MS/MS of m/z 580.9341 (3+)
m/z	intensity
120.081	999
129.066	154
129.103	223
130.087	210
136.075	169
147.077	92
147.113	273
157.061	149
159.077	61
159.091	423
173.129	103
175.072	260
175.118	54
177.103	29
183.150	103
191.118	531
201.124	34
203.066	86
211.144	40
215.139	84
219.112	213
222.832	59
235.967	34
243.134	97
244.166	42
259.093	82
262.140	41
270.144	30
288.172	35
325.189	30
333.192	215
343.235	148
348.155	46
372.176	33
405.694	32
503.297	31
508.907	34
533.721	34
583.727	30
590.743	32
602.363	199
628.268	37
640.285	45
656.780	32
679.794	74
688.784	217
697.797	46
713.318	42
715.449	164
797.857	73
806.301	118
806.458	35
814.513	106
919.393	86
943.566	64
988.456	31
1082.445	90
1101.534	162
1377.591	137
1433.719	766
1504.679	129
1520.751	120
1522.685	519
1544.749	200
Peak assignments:
mz,ion
147.113,y1
262.140,y2
656.780,y11^2
713.318,y12^2
1522.685,y13
219.112,b2
129.103,y1-H2O
130.087,y1-NH3
590.743,y10-H2O^2
1504.679,y13-H2O
191.118,a2
288.172,a3
325.189,internal PLN
120.081,immonium F
159.091,immonium W
Likeliest peptide: FAPLNSWPDNVSLDK plus a calcium ion in place of two protons (+37.947 Da), site not determined (confidence 40%); else another sequence or form (confidence 60%)
Neutral mass: 1739.780 Da

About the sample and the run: The sample derives from Verticillium dahliae JR2. enzyme=trypsin. Instrument | Q Exactive HF. Note that fragments of known charge are reported as if singly charged.